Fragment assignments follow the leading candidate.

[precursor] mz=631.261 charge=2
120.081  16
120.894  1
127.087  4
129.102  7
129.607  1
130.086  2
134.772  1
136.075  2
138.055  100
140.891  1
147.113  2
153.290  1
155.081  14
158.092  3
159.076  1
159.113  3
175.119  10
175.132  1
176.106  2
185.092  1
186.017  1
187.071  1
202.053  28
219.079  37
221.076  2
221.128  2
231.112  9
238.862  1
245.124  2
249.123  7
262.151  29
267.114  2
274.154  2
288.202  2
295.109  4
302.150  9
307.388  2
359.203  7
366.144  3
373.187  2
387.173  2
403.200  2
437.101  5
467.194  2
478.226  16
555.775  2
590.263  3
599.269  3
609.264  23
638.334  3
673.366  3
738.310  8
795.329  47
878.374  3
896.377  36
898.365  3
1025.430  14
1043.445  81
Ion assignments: 175.119: y1, 262.151: y2, 478.226: y4, 609.264: y5, 738.310: y6, 795.329: y7, 896.377: y8, 1043.445: y9, 219.079: b2, 366.144: b3, 467.194: b4, 158.092: y1-17, 245.124: y2-17, 373.187: y3-18, 1025.430: y9-18, 155.081: b2-64, 302.150: b3-64, 403.200: b4-64, 159.076: internal TG, 187.071: internal GE, 221.128: internal FT-28, 231.112: internal FT-18, 249.123: internal FT, 267.114: internal M(+15.99)F-28, 295.109: internal M(+15.99)F, 120.081: imm(F)
Hits:
- AM(+15.99)FTGEMSESR (confidence 0.99)
PTMs: oxidation on M2
Theoretical neutral mass: 1260.5115 Da
Intensity explained: 66%
Observed mass: 1260.507 Da
Stretches of unproven order: A1-M2, S8-E9

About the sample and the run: The sample analysed here came from Homo sapiens. The fragments were produced by HCD.